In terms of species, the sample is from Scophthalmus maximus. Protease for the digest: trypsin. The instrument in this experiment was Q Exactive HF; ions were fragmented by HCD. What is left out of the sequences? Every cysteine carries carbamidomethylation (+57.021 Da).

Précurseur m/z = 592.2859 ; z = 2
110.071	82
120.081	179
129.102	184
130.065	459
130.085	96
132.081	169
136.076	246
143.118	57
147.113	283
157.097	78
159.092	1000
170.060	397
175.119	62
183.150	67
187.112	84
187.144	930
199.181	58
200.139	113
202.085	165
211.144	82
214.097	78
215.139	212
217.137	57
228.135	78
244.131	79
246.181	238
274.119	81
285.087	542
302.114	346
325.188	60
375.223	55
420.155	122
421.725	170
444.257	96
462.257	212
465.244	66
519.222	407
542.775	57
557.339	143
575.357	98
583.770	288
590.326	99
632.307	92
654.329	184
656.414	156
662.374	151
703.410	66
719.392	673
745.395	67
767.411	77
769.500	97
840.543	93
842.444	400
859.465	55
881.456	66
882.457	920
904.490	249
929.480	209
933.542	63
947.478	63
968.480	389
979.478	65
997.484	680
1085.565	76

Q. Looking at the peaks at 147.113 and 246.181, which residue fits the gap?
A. The gap amounts to 99.068; the matching residue is valine (V) at residue mass 99.068.

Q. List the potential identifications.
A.
- WDYGSLSEVK: confident

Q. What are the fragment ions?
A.
| m/z | ion |
|---|---|
| 129.102 | y1-H2O |
| 130.085 | y1-NH3 |
| 136.076 | imm. Y |
| 147.113 | y1 |
| 159.092 | imm. W |
| 246.181 | y2 |
| 274.119 | a2 |
| 302.114 | b2 |
| 375.223 | y3 |
| 462.257 | y4 |
| 583.770 | parent-NH3 2+ |
| 662.374 | y6 |
| 719.392 | y7 |
| 882.457 | y8 |
| 979.478 | y9-H2O |
| 997.484 | y9 |
Probable second peptide in the scan: VGVSPLLPCDK (2+, m/z 592.82): b2 157.097, y4 519.222, y5 632.307, y6 745.395, y7 842.444, y8 929.480, y10 1085.565